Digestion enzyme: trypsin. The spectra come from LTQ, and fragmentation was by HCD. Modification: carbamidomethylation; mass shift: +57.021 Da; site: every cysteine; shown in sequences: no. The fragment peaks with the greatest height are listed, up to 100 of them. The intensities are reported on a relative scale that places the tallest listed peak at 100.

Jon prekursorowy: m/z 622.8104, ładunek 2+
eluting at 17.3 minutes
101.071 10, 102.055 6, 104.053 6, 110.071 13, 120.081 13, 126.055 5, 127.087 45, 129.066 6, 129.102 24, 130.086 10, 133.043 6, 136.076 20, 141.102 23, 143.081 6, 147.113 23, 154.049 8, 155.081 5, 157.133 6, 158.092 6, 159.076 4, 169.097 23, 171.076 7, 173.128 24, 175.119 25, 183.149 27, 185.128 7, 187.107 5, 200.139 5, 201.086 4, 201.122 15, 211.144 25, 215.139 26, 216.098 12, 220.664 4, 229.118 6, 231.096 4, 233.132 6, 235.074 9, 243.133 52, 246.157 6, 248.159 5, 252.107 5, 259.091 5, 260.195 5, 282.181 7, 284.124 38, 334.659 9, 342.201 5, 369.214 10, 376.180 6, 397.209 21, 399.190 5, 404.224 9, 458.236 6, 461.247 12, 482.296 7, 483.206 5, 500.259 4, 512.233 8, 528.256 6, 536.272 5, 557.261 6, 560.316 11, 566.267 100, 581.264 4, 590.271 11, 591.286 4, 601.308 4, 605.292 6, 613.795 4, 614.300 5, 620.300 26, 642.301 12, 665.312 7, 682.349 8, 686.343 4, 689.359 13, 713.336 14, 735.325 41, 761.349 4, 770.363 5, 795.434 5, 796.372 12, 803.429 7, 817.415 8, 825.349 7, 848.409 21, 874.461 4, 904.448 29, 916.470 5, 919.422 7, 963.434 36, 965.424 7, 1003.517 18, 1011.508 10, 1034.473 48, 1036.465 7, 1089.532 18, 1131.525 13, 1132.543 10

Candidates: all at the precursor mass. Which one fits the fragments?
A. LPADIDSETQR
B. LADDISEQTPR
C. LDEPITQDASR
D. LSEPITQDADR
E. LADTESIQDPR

A. b and y ion matches: 12 for A, 5 for B, 4 for C, 5 for D and 4 for E.

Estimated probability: 99%
Peak labels: 101.07: imm Q | 102.06: imm E | 158.09: y1-17 | 175.12: y1 | 183.15: a2 | 211.14: b2 | 282.18: b3 | 284.12: int. PAD | 369.21: a4 | 397.21: b4 | 404.22: y3 | 512.23: int. PADID | 557.26: y10-18^2 | 566.27: y10^2 | 614.30: precursor-17^2 | 620.30: y5 | 735.33: y6 | 848.41: y7 | 963.43: y8 | 1034.47: y9 | 1131.53: y10
Looks chimeric with: IEVSQEVANTR, charge 2, m/z 623.33; its peaks: 243.13: b2 | 342.20: b3 | 461.25: y4 | 560.32: y5 | 689.36: y6 | 817.42: y7 | 904.45: y8 | 1003.52: y9